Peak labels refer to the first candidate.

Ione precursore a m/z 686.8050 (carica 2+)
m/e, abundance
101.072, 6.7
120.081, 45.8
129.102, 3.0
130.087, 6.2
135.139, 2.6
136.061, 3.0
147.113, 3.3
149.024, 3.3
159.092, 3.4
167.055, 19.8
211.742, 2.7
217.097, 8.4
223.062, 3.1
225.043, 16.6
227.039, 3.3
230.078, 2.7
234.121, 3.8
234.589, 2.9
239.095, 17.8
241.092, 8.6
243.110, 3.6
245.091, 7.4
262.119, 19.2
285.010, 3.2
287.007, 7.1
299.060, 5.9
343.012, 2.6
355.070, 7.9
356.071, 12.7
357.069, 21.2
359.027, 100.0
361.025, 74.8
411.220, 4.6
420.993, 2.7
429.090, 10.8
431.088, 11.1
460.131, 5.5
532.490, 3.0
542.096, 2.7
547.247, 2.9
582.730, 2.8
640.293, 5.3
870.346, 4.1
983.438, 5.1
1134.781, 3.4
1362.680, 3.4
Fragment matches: 101.072: imm. Q, 120.081: imm. F, 129.102: y1-H2O, 130.087: y1-NH3, 147.113: y1, 234.121: a2, 245.091: b2-NH3, 262.119: b2, 411.220: y3, 460.131: internal DDND, 547.247: y9-H2O++, 640.293: y5, 870.346: y7, 983.438: y8
Ranked matches: {"FNQLDDNDYTK": "very strong, 99%"}
Modified residues: none; Share of listed intensity explained: 25%; Cleavages seen: 6 of 10

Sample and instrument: Digest: trypsin.